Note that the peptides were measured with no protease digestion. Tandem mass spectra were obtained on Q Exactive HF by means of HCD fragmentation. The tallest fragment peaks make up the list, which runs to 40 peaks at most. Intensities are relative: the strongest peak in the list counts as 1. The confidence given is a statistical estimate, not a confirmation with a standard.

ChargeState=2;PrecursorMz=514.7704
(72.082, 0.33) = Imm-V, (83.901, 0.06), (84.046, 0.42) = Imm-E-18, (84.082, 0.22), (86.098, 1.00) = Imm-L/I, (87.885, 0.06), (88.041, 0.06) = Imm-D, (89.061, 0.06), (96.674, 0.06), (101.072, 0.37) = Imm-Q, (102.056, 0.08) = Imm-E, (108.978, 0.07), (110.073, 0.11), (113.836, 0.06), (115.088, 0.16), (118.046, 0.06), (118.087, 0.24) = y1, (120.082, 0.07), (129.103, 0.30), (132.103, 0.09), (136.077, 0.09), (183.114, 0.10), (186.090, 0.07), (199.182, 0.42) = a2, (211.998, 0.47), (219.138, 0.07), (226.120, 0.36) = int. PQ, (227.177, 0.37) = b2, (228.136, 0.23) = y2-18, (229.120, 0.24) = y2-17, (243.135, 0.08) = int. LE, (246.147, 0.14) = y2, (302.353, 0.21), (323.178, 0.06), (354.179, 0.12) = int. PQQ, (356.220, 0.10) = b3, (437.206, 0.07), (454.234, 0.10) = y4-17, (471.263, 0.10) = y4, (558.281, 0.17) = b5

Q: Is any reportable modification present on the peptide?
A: Modifications to report: none.

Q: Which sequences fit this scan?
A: ILESDPQQV
Assignment confidence: 99%

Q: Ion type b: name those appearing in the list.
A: b2, b3 and b5.

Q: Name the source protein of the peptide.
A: Coatomer subunit zeta-1 (COPZ1, P61923), residues 134 to 142 (shared; other genes: 1).

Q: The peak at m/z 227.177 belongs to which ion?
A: That peak, m/z 227.177, is b2: the first 2 residues (IL), charge 1+.